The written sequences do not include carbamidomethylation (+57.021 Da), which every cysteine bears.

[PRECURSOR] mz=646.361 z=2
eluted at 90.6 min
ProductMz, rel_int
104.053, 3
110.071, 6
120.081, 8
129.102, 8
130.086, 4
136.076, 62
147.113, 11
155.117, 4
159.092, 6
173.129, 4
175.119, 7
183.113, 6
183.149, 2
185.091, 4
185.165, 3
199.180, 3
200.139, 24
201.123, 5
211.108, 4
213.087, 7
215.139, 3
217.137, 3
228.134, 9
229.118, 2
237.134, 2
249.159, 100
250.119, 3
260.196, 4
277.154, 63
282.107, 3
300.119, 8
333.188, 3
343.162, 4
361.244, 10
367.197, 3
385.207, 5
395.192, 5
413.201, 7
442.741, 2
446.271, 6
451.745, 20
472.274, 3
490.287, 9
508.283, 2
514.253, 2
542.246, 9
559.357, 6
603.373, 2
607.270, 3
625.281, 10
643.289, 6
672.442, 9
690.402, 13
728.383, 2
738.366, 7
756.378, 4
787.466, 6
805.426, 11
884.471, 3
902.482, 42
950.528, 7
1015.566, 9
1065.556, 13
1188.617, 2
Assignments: 147.11: y(1), 260.20: y(2), 361.24: y(3), 490.29: y(4), 603.37: y(5), 690.40: y(6), 805.43: y(7), 902.48: y(8), 451.75: y(8) 2+, 1015.57: y(9), 508.28: y(9) 2+, 277.15: b(2), 129.10: y(1)-H2O, 130.09: y(1)-NH3, 472.27: y(4)-H2O, 884.47: y(8)-H2O, 442.74: y(8)-H2O 2+, 249.16: a(2), 173.13: SI-CO internal, 183.11: SI-H2O internal, 185.09: PD-CO internal, 201.12: SI internal, 213.09: PD internal, 215.14: TL internal, 282.11: PDS-H2O internal, 300.12: PDS internal, 413.20: LPDS internal, 542.25: PDSIE internal, 643.29: PDSIET internal, 136.08: Imm-Y
Peptide call: YLLPDSIETLK
Estimated confidence: 99%
Other candidates: none
Molecular formula: C60H98N12O19; Theoretical neutral mass: 1290.7071 Da; Measured neutral mass: 1290.707 Da; Order taken from the database: Y1-L2
Apparently also in the isolation window: NLDYDLIITGR (2+), giving 175.12: y(1), 228.13: b(2), 333.19: y(3), 343.16: b(3), 446.27: y(4), 559.36: y(5), 672.44: y(6), 787.47: y(7), 950.53: y(8), 1065.56: y(9)

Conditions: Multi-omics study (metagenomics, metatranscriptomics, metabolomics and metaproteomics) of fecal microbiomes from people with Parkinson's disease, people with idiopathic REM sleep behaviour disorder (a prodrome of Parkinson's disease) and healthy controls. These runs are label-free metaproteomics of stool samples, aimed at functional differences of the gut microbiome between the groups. Conditions of this sample: organism: human gut metagenome; material: feces. Protein cleavage by trypsin. Instrument: Q Exactive HF.